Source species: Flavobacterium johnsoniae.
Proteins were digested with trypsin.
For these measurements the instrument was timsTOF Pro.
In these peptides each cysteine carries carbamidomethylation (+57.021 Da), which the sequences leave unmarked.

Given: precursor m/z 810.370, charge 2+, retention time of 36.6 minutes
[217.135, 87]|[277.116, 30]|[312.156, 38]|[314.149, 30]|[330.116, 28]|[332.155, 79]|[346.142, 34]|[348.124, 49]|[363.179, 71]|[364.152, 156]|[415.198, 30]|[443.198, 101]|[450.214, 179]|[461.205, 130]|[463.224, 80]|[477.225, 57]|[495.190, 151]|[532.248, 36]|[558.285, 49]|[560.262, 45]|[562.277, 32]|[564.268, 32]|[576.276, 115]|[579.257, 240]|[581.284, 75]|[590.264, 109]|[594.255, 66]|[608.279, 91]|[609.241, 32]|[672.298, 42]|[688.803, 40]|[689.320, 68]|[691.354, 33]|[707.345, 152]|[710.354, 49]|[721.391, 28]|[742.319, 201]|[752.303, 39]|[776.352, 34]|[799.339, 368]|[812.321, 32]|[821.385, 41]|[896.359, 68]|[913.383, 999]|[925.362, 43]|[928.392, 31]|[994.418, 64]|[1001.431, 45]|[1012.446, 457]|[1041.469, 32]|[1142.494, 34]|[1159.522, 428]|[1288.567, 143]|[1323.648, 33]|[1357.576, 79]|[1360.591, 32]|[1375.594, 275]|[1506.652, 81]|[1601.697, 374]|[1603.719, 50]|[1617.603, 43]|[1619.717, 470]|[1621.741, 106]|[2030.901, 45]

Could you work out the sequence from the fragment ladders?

Since the precursor at m/z 810.370 has charge 2+, its neutral mass is 1618.725 Da.

Reading from the C-terminal end, the y series starts at water plus a proton (19.018):
y(n) 363.179: +344.161 = residues left unassigned
y(n) 450.214: +87.035 = S
y(n) 579.257: +129.043 = E
y(n) 742.319: +163.062 = Y
y(n) 799.339: +57.020 = G
y(n) 913.383: +114.044 = N
y(n) 1012.446: +99.063 = V
y(n) 1159.522: +147.076 = F
y(n) 1288.567: +129.045 = E
y(n) 1375.594: +87.027 = S
y(n) 1506.652: +131.058 = M
Going from the last y ion to the whole peptide (MH+): 113.08 = L/I

b-ion series, N-terminus onward, starting at 1.007 (a proton):
b(n) 461.205: +460.198 = residues left unassigned
b(n) 608.279: +147.074 = F
b(n) 707.345: +99.066 = V
b(n) 821.385: +114.040 = N
b(n) 1041.469: +220.084 = a gap (could be G + Y, in either order)

From these steps alone: LMSEFVNGYES<344.161>. L stands for leucine or isoleucine, which have the same mass.

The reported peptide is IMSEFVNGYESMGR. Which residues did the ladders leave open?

344.161: MGR, 344.163 by calculation
Its calculated mass is 1618.712 Da, and the precursor gives 1618.725.

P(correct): 99%
Labelled peaks:
363.179: y3 +MGR
450.214: y4 +S
579.257: y5 +E
742.319: y6 +Y
799.339: y7 +G
913.383: y8 +N
1012.446: y9 +V
1159.522: y10 +F
1288.567: y11 +E
1375.594: y12 +S
1506.652: y13 +M
461.205: b4
608.279: b5 +F
707.345: b6 +V
821.385: b7 +N
1041.469: b9 +GY
896.359: y8-NH3
1142.494: y10-NH3
1357.576: y12-H2O
314.149: b3-H2O
443.198: b4-H2O
590.264: b5-H2O
217.135: a2
1619.717: precursor
277.116: internal EF
346.142: internal SEF-H2O
348.124: internal MSE
364.152: internal SEF
495.190: internal MSEF